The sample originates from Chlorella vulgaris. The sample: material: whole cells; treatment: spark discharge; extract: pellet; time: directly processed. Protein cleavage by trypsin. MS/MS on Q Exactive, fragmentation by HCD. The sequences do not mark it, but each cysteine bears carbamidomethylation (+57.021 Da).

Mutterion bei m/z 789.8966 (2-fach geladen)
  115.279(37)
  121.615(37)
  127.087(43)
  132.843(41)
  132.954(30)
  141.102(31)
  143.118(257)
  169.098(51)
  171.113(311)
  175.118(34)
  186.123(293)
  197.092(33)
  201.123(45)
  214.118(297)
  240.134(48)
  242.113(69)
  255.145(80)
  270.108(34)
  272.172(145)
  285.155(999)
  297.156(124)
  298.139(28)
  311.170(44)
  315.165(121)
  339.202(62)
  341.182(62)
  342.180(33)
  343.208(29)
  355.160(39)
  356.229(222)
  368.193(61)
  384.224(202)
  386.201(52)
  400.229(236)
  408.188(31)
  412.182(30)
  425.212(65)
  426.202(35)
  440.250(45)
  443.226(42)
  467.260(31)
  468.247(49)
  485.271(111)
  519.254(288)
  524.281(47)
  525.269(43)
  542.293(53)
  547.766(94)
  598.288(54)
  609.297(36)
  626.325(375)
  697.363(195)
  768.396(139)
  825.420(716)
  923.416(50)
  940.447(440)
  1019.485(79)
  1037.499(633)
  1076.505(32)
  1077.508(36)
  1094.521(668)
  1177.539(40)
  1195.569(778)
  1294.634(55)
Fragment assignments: 175.118 y1; 272.172 y2; 343.208 y3; 400.229 y4; 626.325 y6; 697.363 y7; 768.396 y8; 825.420 y9; 940.447 y10; 1037.499 y11; 519.254 y11²⁺; 1094.521 y12; 547.766 y12²⁺; 1195.569 y13; 598.288 y13²⁺; 1294.634 y14; 171.113 b2; 285.155 b3; 384.224 b4; 485.271 b5; 542.293 b6; 255.145 y2-NH3; 609.297 y6-NH3; 923.416 y10-NH3; 1019.485 y11-H2O; 1076.505 y12-H2O; 467.260 b5-H2O; 468.247 b5-NH3; 524.281 b6-H2O; 525.269 b6-NH3; 143.118 a2; 356.229 a4; 141.102 int AP-CO; 169.098 int AP; 186.123 int VN-CO; 201.123 int VT; 214.118 int VN; 240.134 int AAP; 270.108 int GPN[+0.9840]; 297.156 int GAAP; 298.139 int APE; 315.165 int NVT; 355.160 int APEG; 412.182 int PN[+0.9840]GAA; 1077.508 y12-H2O M+1
First choice: AVNVTGPN[+0.9840]GAAPEGAPR
Confidence in the match: 99%
Close rivals: nothing close
Modified residues: deamidation on N8
Formula: C66H107N21O24
Intensity explained: 91%
Backbone bonds with an ion: 14 of 16
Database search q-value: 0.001
From protein: CSD domain-containing protein (D9Q98_000111, A0A9D4TXJ4)
Taxon: Chlorella vulgaris
Measured neutral mass: 1577.779 Da